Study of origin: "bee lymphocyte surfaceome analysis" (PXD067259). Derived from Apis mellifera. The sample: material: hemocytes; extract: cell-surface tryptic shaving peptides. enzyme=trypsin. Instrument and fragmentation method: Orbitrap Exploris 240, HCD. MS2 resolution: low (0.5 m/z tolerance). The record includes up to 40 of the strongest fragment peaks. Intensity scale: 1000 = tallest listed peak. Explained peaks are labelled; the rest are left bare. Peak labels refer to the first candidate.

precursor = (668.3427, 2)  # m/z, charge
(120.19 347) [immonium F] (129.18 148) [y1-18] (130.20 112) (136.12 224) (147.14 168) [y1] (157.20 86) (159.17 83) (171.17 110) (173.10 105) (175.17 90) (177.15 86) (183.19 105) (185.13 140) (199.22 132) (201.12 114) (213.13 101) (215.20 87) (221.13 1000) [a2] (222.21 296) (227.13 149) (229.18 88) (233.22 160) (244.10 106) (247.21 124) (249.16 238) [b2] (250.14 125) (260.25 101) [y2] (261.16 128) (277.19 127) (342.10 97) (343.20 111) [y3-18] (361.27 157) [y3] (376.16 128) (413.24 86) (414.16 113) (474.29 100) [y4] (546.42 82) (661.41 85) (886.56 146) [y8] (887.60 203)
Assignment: TFSNPEDAITLK [secure, 99%]
Mods: none
Chemical formula: C59H94N14O21
Theoretical neutral mass: 1334.6718 Da
Explained intensity: 41%
Bonds covered: 6 of 11
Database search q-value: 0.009
Order taken from the database: T1-F2, S3-N4, P5-A8